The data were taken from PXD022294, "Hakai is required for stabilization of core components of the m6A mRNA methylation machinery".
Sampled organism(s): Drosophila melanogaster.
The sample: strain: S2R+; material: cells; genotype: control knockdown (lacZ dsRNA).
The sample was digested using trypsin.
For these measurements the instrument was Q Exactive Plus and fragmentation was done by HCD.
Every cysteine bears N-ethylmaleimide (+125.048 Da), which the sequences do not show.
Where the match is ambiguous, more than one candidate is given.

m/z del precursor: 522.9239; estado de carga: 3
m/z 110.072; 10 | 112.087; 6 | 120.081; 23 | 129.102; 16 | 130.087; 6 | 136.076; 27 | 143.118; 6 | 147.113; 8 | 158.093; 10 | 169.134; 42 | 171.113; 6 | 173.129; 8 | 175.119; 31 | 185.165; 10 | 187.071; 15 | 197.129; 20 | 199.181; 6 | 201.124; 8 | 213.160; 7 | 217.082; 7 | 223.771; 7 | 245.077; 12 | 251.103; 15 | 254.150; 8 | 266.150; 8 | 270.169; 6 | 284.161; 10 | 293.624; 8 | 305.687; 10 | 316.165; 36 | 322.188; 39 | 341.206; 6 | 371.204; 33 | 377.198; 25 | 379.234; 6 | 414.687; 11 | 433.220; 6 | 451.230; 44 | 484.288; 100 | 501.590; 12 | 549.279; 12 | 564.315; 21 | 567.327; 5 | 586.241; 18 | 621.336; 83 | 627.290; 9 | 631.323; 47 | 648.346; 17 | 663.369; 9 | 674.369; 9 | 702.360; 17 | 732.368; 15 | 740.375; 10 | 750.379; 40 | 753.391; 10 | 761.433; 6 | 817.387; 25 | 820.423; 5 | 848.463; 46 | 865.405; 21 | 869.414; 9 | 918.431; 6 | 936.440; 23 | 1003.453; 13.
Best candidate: RVDLM(+15.99)ADEGIEFR
Reliability: 99%
Elemental formula: C66H107N19O23S
Share of listed intensity explained: 63%
Cleavages seen: 10 of 12
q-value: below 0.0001
Observed mass: 1565.750 Da
Residues whose order the peaks leave open: R1-D3
Labelled peaks:
112.087: immonium R-NH3
120.081: b2-NH3²⁺
143.118: internal-GI-CO
158.093: y1-NH3
171.113: internal-GI
175.119: y1
187.071: internal-AD
217.082: internal-DE-CO
245.077: internal-DE
316.165: b5²⁺
322.188: y2
371.204: b3
433.220: y3-H2O
451.230: y3
484.288: b4
501.590: precursor-CH4SO³⁺
564.315: y4
567.327: b5-CH4SO
621.336: y5
631.323: b5
674.369: a6
702.360: b6
732.368: y6-H2O
750.379: y6
753.391: b7-CH4SO
817.387: b7
865.405: y7
918.431: y8-H2O
936.440: y8
1003.453: b9